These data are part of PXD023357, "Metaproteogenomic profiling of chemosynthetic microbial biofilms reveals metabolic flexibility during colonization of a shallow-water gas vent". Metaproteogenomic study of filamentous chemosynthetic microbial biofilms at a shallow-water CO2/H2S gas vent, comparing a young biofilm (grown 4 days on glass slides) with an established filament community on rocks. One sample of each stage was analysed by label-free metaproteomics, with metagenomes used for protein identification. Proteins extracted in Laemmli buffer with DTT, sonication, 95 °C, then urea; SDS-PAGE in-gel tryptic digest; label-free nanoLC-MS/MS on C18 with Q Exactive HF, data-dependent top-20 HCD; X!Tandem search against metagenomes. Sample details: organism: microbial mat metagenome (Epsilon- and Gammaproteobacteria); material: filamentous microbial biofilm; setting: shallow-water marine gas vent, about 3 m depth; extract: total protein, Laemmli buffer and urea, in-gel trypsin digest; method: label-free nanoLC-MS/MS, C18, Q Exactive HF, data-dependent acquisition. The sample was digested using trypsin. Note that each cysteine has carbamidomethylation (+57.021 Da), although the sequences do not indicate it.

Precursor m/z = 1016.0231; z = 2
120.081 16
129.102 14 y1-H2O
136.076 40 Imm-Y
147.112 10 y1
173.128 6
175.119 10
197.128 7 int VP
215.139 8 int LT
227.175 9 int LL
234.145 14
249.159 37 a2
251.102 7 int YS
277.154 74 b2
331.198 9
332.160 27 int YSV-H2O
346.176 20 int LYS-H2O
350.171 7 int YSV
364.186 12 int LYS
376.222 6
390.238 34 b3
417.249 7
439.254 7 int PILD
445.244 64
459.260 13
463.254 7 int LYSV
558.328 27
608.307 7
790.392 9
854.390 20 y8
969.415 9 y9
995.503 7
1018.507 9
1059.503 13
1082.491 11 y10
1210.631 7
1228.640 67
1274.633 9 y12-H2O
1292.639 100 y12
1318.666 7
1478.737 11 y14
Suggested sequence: YLLYSVPILDGSM[Dioxidation]LTDAK
Assignment confidence: outside chance, 35%